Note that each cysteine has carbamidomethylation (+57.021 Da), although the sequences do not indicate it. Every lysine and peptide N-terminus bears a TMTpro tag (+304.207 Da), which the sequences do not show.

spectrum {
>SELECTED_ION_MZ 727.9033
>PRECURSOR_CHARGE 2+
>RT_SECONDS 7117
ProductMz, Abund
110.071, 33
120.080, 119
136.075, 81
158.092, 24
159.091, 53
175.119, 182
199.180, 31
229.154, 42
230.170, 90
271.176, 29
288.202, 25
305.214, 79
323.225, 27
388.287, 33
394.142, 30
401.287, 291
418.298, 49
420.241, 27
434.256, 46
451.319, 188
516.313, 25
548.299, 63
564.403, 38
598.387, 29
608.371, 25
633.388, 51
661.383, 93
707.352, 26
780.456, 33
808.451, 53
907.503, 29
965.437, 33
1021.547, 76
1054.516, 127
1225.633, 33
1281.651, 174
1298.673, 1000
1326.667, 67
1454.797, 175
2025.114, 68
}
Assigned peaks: {"175.119": "y1", "288.202": "y2", "401.287": "y3", "516.313": "y4", "907.503": "y7", "1021.547": "y8", "434.256": "b1", "548.299": "b2", "661.383": "b3", "808.451": "b4", "1054.516": "b6", "158.092": "y1-NH3", "271.176": "y2-NH3", "633.388": "a3", "780.456": "a4", "1454.797": "parent", "394.142": "int(FMD)", "120.080": "imm F", "305.214": "tag ion"}
Rank 1: ENLFMDLLR
Conf.: very strong, 99%
Mods: only the fixed ones | Molecular formula: C59[13C]7H108N14[15N]2O18S | Theoretical neutral mass: 1453.7924 Da | Precursor mass error: -0.2 ppm | Share of listed intensity explained: 42% | Protein: MKIAA0225 protein (Nup205, Q6ZQG1) | Location: 919-927 | Species: Mus musculus | Precursor neutral mass: 1453.792 Da | Residues the ladder does not order: none

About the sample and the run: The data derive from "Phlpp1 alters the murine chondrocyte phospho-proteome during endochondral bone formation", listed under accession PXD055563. Sample source (organism): Mus musculus. Conditions of this sample: material: chondrocytes; extract: total protein (unenriched); fraction: 12. Digested with trypsin. Acquired on Orbitrap Fusion Lumos.